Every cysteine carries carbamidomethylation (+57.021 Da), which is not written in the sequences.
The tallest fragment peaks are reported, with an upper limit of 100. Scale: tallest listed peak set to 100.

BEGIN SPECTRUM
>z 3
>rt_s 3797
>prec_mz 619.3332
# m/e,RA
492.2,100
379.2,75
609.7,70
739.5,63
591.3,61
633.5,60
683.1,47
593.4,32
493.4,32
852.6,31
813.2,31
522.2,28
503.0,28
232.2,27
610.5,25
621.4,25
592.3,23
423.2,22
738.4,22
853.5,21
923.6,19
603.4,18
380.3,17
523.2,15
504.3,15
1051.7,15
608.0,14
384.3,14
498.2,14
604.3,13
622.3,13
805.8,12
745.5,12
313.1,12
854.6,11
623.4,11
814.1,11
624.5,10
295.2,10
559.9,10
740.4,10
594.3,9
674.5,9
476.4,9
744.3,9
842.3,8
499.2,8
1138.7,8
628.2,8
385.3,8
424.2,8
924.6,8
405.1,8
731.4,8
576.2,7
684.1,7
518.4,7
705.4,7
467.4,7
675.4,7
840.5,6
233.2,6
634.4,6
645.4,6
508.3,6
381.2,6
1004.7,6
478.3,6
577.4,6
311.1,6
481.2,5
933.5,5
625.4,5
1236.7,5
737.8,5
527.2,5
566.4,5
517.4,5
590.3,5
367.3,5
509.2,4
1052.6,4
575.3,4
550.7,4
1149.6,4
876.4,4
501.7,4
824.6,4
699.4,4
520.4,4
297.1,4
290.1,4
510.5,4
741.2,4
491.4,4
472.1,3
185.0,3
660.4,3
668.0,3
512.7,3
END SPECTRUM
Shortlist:
  HGLDVVPSQANFVLFGR (high)
Mods: none; Calculated mass: 1854.9741 Da; Precursor mass error: +2.0 ppm; Matched intensity: 62%; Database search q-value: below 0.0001; Measured neutral mass: 1854.978 Da
Peak labels:
ion	m/z
y2	232.2
y3	379.2
y4	492.2
y5	591.3
y6	738.4
y7	852.6
y8	923.6
y9	1051.7
y10	1138.7
y12++	668.0
b4	423.2
b5	522.2
b6	621.4
b6++	311.1
b9	933.5
b9++	467.4
b10++	503.0
b11++	559.9
b12++	633.5
b13++	683.1
b14++	739.5
b15++	813.2
b3-H2O	290.1
b4-H2O	405.1
b5-H2O	504.3
b6-H2O	603.4
a6	593.4
y3 isotope	380.3
b4 isotope	424.2
y4 isotope	493.4
y5 isotope	592.3
b6 isotope	622.3
y7 isotope	853.5
y8 isotope	924.6
y9 isotope	1052.6

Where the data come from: This sample is of Cutibacterium granulosum DSM 20700 origin. Proteolysis: trypsin. These are CID spectra acquired on Orbitrap Fusion Lumos. Fragment m/z values are accurate only to about 0.5.